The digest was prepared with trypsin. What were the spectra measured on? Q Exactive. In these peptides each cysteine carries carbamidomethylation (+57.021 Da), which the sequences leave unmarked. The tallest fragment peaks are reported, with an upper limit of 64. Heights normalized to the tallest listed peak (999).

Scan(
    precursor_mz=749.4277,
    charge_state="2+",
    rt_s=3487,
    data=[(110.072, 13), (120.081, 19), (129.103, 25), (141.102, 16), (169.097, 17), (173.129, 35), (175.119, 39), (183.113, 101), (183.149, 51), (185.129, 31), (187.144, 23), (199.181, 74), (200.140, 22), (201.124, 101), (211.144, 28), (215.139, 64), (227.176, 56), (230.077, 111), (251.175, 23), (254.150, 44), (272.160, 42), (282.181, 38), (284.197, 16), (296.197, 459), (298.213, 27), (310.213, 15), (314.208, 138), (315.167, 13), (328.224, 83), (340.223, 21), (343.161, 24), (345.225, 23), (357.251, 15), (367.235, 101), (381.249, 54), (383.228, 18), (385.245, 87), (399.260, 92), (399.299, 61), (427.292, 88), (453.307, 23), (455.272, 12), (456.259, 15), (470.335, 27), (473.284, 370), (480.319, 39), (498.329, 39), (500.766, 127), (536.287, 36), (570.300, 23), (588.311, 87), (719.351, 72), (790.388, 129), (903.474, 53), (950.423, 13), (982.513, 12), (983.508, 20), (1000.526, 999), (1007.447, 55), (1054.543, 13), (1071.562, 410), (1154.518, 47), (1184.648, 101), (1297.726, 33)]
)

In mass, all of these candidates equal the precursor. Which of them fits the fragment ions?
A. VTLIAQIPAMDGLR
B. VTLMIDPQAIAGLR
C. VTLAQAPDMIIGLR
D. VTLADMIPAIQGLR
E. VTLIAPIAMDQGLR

E
Ion types: b and y; matched: 12 for A, 6 for B, 7 for C, 8 for D and 17 for E.

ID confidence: 0.99
Labelled peaks: 175.12: y1, 345.23: y3, 473.28: y4, 588.31: y5, 719.35: y6, 790.39: y7, 903.47: y8, 1000.53: y9, 500.77: y9²⁺, 1071.56: y10, 536.29: y10²⁺, 1184.65: y11, 1297.73: y12, 201.12: b2, 314.21: b3, 427.29: b4, 498.33: b5, 455.27: y4-H2O, 456.26: y4-NH3, 570.30: y5-H2O, 982.51: y9-H2O, 983.51: y9-NH3, 1054.54: y10-NH3, 183.11: b2-H2O, 296.20: b3-H2O, 480.32: b5-H2O, 173.13: a2, 399.30: a4, 470.34: a5, 141.10: internal AP-CO, 169.10: internal AP, 183.15: internal PI-CO, 185.13: internal IA, 187.14: internal TL-CO, 199.18: internal LI-CO, 211.14: internal PI, 215.14: internal TL, 227.18: internal LI, 282.18: internal IAP, 298.21: internal LIA, 310.21: internal TLI-H2O, 328.22: internal TLI, 399.26: internal TLIA